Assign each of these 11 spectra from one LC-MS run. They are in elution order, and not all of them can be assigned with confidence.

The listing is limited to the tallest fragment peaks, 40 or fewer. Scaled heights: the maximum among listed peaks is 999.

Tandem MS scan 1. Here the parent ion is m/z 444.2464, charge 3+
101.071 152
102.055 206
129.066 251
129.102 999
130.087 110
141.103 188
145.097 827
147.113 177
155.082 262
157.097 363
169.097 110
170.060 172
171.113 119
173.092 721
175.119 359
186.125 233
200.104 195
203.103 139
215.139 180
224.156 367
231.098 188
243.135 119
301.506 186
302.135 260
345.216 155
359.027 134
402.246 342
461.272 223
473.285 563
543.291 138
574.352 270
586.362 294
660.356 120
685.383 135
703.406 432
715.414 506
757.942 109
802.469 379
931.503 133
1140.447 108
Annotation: 147.113 is y1 +K | 461.272 is y3 +K(+57.02)E | 574.352 is y4 +L | 703.406 is y5 +E | 802.469 is y6 +V | 931.503 is y7 +E | 157.097 is b2 +VG | 130.087 is y1-NH3 | 685.383 is y5-H2O | 543.291 is y9-H2O++ | 129.102 is a2 | 200.104 is internal GAA | 302.135 is internal ATE | 102.055 is E immonium
Putative peptide: VGAATEVELK(+57.02)EK
Assignment confidence: more likely than not
Runners-up: VGAATEVELKE(+57.02)K, less likely
The site of the modification is ambiguous.
Precursor neutral mass: 1329.717 Da

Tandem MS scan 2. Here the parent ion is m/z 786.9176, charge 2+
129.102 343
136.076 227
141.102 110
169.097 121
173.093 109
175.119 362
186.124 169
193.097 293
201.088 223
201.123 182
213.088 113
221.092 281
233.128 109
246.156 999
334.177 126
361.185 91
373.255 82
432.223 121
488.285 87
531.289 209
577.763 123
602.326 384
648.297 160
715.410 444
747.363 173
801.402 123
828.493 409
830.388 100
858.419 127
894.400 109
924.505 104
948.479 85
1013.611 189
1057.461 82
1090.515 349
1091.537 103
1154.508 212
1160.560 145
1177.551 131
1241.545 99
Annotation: 175.119 is y1 +R | 246.156 is y2 +A | 361.185 is y3 +D | 531.289 is y5 +GI | 602.326 is y6 +A | 715.410 is y7 +I | 828.493 is y8 +L | 1013.611 is y9 +K(+57.02) | 201.088 is b2 +AE | 858.419 is b7 | 173.093 is a2
Putative peptide: AEETEK(+57.02)LIAGIDAR
Assignment confidence: highly likely
Chemical formula: C66H113N19O25 | Calculated mass: 1571.8155 Da | Precursor neutral mass: 1571.821 Da

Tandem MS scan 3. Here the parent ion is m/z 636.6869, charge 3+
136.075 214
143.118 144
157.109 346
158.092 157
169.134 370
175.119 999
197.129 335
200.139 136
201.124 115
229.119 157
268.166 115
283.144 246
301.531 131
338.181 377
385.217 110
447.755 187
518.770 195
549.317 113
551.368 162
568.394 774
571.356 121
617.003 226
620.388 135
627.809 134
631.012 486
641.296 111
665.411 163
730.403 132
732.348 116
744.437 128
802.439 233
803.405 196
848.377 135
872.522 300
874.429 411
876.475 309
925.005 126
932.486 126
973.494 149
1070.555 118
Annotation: 175.119 is y1 +R | 447.755 is y8++ | 876.475 is y16++ | 551.368 is b5 | 665.411 is b6 +N | 157.109 is y1-H2O | 158.092 is y1-NH3 | 631.012 is prec-NH3+++
Putative peptide: RPVVVNHPDLGETIAIR plus a sodium ion in place of a proton (+21.982 Da), site not determined
Assignment confidence: about even
Precursor neutral mass: 1907.039 Da

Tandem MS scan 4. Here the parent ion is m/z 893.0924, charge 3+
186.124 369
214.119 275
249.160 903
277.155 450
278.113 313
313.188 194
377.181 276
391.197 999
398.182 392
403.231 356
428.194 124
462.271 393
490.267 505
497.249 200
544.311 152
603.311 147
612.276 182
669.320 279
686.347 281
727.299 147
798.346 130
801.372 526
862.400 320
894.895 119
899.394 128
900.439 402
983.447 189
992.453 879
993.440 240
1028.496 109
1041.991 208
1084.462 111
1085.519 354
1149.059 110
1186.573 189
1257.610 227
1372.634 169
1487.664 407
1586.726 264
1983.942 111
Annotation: 403.231 is y3 +VER | 603.311 is y5 +AE | 277.155 is b2 +LY | 391.197 is b3 +N | 490.267 is b4 +V | 1257.610 is b10 | 1372.634 is b11 +D | 801.372 is b14++ +ATG | 249.160 is a2 | 462.271 is a4 | 313.188 is internal NVV | 377.181 is internal YNV
Putative peptide: LYNVVPYH(+57.02)VDDATGQVDMAEVER
Assignment confidence: less likely
Runners-up: LYNVVPYHVD(+57.02)DATGQVDMAEVER, less likely
The site of the modification is ambiguous.
Precursor neutral mass: 2676.255 Da

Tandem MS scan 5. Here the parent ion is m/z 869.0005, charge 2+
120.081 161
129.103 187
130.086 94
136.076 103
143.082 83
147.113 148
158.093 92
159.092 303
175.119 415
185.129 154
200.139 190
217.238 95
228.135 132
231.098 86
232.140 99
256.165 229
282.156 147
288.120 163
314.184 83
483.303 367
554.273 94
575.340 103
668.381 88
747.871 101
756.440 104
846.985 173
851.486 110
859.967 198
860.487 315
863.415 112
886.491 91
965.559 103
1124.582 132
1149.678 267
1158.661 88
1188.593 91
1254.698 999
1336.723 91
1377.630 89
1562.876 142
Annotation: nothing assigned
Putative peptide: unassigned
Precursor neutral mass: 1735.986 Da

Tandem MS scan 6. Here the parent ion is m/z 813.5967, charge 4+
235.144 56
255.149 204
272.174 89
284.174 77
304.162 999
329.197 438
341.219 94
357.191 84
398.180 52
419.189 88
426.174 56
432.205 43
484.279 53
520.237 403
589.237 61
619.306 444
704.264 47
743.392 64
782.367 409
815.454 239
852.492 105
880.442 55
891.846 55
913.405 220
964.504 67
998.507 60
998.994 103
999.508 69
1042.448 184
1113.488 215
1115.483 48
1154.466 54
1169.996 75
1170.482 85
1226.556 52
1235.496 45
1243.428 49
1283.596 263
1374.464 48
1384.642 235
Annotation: 304.162 is y2 +ER | 419.189 is y3 +D | 520.237 is y4 +T | 619.306 is y5 +V | 913.405 is y7 +MY | 1042.448 is y8 +E | 1113.488 is y9 +A | 1283.596 is y11 +GL | 1384.642 is y12 +T | 357.191 is b2 +(+57.02)-WI | 782.367 is b6 | 1235.496 is b20++ | 329.197 is a2 | 426.174 is internal SSNH
Putative peptide: (+57.02)-WISSNHYDC(+57.02)SYEMHTGLAEMYVTDER
Assignment confidence: more likely than not
Precursor neutral mass: 3250.358 Da

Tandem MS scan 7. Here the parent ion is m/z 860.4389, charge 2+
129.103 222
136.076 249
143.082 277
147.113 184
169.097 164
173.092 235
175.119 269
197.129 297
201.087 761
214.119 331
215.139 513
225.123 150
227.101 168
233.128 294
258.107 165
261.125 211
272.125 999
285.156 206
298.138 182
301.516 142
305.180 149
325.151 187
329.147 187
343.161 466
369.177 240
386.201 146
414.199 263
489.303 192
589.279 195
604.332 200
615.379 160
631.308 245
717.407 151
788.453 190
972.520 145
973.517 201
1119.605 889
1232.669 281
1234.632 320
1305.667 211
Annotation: 147.113 is y1 +K | 305.180 is y3 +TG | 489.303 is y5 +LA | 604.332 is y6 +D | 788.453 is y8 +AL | 1119.605 is y11 +PYA | 1234.632 is y12 +D | 1305.667 is y13 +A | 201.087 is b2 +AE | 272.125 is b3 +A | 343.161 is b4 +A | 414.199 is b5 +A | 129.103 is y1-H2O | 325.151 is b4-H2O | 173.092 is a2 | 386.201 is a5 | 143.082 is internal AA | 214.119 is internal AAA | 233.128 is internal PY-CO | 258.107 is internal AAD | 261.125 is internal PY | 285.156 is internal AAAA | 329.147 is internal AAAD | 631.308 is internal PYAALD | 136.076 is Y immonium
Putative peptide: AEAAAADPYAALDLATGK via the M+1 peak
Assignment confidence: almost certain
Chemical formula: C75H119N19O27 | Calculated mass: 1717.8523 Da | Precursor neutral mass: 1718.863 Da (M+1 peak)

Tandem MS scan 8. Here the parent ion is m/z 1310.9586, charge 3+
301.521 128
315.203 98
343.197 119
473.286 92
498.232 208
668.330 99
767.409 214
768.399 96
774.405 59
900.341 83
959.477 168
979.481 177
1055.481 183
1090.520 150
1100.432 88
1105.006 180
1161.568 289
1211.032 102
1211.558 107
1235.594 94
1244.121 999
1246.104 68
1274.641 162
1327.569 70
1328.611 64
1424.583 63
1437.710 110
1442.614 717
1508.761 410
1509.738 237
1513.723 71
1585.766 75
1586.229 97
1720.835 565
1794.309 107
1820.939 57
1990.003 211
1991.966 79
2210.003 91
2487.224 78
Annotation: 473.286 is y4 | 774.405 is y7 +TAE | 959.477 is y9 +GQ | 1090.520 is y10 +M | 1161.568 is y11 +A | 1274.641 is y12 +I | 1437.710 is y13 +Y | 1508.761 is y14 +A | 1720.835 is y16 +PD | 1990.003 is y19 +GLV | 2487.224 is y23 | 1244.121 is y23++ | 1513.723 is y27++ | 1585.766 is y29++ +GS | 343.197 is b4 | 1327.569 is b13 | 1442.614 is b14 +D | 1055.481 is b20++ | 1105.006 is b21++ +V | 1211.032 is b23++ +PD | 1235.594 is y23-NH3++ | 1424.583 is b14-H2O | 315.203 is a4 | 498.232 is internal DPRE | 668.330 is internal PREDGL
Putative peptide: TAAVAESEGSTWHDPREDGLVPDAYIAMGQTAENLAR via the M+2 peak
Assignment confidence: highly likely
Chemical formula: C167H258N48O60S | Calculated mass: 3927.8334 Da | Precursor neutral mass: 3929.854 Da (M+2 peak)

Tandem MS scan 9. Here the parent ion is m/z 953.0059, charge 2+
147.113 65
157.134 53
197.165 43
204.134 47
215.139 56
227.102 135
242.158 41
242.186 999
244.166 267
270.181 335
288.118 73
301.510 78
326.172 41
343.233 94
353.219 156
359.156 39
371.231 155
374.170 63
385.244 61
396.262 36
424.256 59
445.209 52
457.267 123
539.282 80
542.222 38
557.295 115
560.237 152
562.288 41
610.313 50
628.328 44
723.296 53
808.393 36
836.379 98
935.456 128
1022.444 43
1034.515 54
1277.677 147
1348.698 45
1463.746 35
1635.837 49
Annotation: 147.113 is y1 +K | 244.166 is y2 +P | 343.233 is y3 +V | 1277.677 is y11 | 1348.698 is y12 +A | 1463.746 is y13 +D | 1635.837 is y15 +TA | 270.181 is b2 +(+57.02)-VL | 371.231 is b3 +T | 557.295 is b5 +AD | 628.328 is b6 +A | 353.219 is b3-H2O | 424.256 is b4-H2O | 539.282 is b5-H2O | 610.313 is b6-H2O | 242.186 is a2 | 215.139 is internal LT | 227.102 is internal PE | 288.118 is internal TAD | 359.156 is internal TADA | 374.170 is internal PEF | 445.209 is internal APEF | 560.237 is internal PEFAD | 723.296 is internal PEFADY
Putative peptide: (+57.02)-VLTADAPEFADYLVVPK
Assignment confidence: about even
Precursor neutral mass: 1903.997 Da

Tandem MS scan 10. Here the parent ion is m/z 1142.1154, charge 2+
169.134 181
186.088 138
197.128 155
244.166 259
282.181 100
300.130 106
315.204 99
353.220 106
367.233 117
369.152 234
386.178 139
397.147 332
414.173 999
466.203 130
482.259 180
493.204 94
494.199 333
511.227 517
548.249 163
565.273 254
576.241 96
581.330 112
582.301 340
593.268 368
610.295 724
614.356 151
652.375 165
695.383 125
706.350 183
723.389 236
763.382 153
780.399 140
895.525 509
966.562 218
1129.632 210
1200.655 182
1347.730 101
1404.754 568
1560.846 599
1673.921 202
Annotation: 244.166 is y2 +PK | 315.204 is y3 +A | 614.356 is y6 +AEV | 895.525 is y9 +PAI | 966.562 is y10 +A | 1129.632 is y11 +Y | 1200.655 is y12 +A | 1347.730 is y13 +F | 1404.754 is y14 +G | 1560.846 is y16 +GV | 1673.921 is y17 +I | 186.088 is b2 +(+57.02)-AG | 300.130 is b3 +N | 414.173 is b4 +N | 511.227 is b5 +P | 610.295 is b6 +V | 780.399 is b8 +IG | 397.147 is b4-NH3 | 494.199 is b5-NH3 | 593.268 is b6-NH3 | 706.350 is b7-NH3 | 386.178 is a4 | 582.301 is a6 | 169.134 is internal PV-CO | 197.128 is internal PV | 282.181 is internal PAI | 353.220 is internal APAI | 367.233 is internal PVIG | 482.259 is internal PAIAE | 581.330 is internal PAIAEV
Putative peptide: (+57.02)-AGNNPVIGVGFAYAPAIAEVAPK
Assignment confidence: more likely than not
Precursor neutral mass: 2282.216 Da

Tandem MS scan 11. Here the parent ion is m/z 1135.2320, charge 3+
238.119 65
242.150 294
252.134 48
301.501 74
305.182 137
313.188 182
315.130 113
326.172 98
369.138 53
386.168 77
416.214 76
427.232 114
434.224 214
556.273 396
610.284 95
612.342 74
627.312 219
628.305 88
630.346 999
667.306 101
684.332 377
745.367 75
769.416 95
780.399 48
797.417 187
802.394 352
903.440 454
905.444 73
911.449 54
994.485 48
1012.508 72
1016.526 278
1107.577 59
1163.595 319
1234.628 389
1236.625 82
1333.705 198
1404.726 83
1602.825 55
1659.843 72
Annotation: 305.182 is y3 +SAK | 434.224 is y4 +E | 630.346 is y6 +PV | 745.367 is y7 +D | 802.394 is y8 +G | 903.440 is y9 +T | 1016.526 is y10 +I | 1163.595 is y11 +F | 1234.628 is y12 +A | 1333.705 is y13 +V | 1404.726 is y14 +A | 1602.825 is y16 +PT | 1659.843 is y17 +G | 242.150 is b2 +(+57.02)-IA | 313.188 is b3 +A | 427.232 is b4 +N | 556.273 is b5 +E | 627.312 is b6 +A | 684.332 is b7 +G | 797.417 is b8 +I | 911.449 is b9 +N | 1012.508 is b10 +T | 416.214 is y4-H2O | 612.342 is y6-H2O | 610.284 is b6-NH3 | 667.306 is b7-NH3 | 780.399 is b8-NH3 | 994.485 is b10-H2O | 1107.577 is b11-H2O | 769.416 is a8 | 315.130 is internal ANE | 326.172 is internal PVE | 386.168 is internal AANE
Putative peptide: (+57.02)-IAANEAGINTLDDQFNGPTAVAFITGDPVESAK
Assignment confidence: more likely than not
Precursor neutral mass: 3402.674 Da

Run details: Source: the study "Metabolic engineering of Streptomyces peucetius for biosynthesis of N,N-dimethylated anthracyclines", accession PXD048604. The sample was sourced from Streptomyces peucetius subsp. caesius. The protease used was trypsin. Instrument = Q Exactive HF; fragmentation = HCD.